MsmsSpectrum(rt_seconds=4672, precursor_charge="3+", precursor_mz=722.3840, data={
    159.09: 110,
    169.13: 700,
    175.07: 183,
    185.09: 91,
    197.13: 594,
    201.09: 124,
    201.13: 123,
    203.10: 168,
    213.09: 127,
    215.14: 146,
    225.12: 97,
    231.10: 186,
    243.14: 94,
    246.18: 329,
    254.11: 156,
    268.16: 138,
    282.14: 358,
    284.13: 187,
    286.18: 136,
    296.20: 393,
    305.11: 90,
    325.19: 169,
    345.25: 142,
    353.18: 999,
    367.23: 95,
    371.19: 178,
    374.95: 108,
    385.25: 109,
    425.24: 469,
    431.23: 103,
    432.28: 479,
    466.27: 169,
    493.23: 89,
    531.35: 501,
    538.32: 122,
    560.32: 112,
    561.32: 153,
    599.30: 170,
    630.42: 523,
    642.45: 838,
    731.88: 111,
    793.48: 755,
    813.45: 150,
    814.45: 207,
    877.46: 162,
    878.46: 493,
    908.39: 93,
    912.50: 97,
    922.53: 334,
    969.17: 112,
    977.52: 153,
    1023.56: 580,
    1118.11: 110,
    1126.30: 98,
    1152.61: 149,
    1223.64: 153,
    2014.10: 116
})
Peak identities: [(353.18, "b4-H2O"), (793.48, "y7"), (169.13, "PV-CO internal"), (197.13, "PV internal"), (1023.56, "y9"), (630.42, "y6"), (531.35, "y5"), (432.28, "y4"), (425.24, "PVVE internal"), (296.20, "PVV internal"), (922.53, "y8"), (246.18, "y2"), (231.10, "TE internal"), (175.07, "b2"), (371.19, "b4"), (599.30, "b6"), (203.10, "TE-CO internal"), (254.11, "b3-H2O"), (1223.64, "y11"), (1152.61, "y10"), (215.14, "LT internal"), (345.25, "y3"), (268.16, "VVS-H2O internal"), (286.18, "VVS internal"), (213.09, "TE-H2O internal"), (201.09, "EA internal"), (538.32, "PVVEL internal"), (385.25, "VVSV internal"), (243.14, "EL internal"), (185.09, "SP internal"), (493.23, "TEYV internal")]
Suggested sequence: SSPVVELTEAETEYVVSVVK (confidence 99%)
PTMs: none
Molecular formula: C96H157N21O35
Monoisotopic mass: 2164.1151 Da
Cleavages seen: 13 of 19
Organism: Sordaria macrospora
Precursor neutral mass: 2164.130 Da
Residues the ladder does not order: P3-V4, V5-E6, L7-E9, V19-K20

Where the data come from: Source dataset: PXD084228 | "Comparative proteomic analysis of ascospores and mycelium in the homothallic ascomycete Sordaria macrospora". Sample origin: Sordaria macrospora. Conditions of this sample: genotype: wild type; medium: SWG medium. enzyme=trypsin. The spectra come from Q Exactive HF, and fragmentation was by HCD.